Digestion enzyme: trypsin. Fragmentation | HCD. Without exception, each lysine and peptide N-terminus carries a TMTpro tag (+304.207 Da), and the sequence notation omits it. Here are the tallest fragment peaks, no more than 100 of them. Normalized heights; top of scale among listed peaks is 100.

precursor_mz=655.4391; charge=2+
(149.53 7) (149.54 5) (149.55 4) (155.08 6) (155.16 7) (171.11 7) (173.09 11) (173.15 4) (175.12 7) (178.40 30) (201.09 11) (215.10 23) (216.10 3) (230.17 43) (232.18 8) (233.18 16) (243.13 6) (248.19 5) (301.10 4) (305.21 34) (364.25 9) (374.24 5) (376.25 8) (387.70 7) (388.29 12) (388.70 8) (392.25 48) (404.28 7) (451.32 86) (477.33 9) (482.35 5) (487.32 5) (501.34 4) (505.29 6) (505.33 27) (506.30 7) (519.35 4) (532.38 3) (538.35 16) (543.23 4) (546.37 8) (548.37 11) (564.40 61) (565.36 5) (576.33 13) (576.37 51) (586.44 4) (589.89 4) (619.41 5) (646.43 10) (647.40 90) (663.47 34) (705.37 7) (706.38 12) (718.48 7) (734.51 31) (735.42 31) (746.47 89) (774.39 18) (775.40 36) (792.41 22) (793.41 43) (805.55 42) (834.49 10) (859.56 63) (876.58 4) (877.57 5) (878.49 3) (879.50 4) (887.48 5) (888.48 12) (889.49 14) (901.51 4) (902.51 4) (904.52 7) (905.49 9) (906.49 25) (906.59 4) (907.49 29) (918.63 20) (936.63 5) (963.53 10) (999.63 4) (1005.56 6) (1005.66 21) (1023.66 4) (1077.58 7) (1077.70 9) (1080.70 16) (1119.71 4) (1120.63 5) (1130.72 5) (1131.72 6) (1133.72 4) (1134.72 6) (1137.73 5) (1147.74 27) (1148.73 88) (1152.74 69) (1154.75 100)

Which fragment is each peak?
451.32 [y1 +K], 564.40 [y2 +L], 663.47 [y3 +V], 734.51 [y4 +A], 805.55 [y5 +A], 918.63 [y6 +I], 392.25 [b1 +S], 505.33 [b2 +I], 576.37 [b3 +A], 647.40 [b4 +A], 746.47 [b5 +V], 859.56 [b6 +L], 487.32 [b2-H2O], 364.25 [a1], 477.33 [a2], 548.37 [a3], 619.41 [a4], 718.48 [a5], 646.43 [precursor-H2O++], 305.21 [intact tag]

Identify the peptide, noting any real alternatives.
  SIAAVLK - 99%

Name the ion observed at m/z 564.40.
m/z 564.40 is y2: the last 2 residues (LK), charge 1+.

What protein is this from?
Importin subunit beta-3 (PSE1, P32337), residues 841 to 847.

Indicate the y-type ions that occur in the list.
y1, y2, y3, y4, y5 and y6.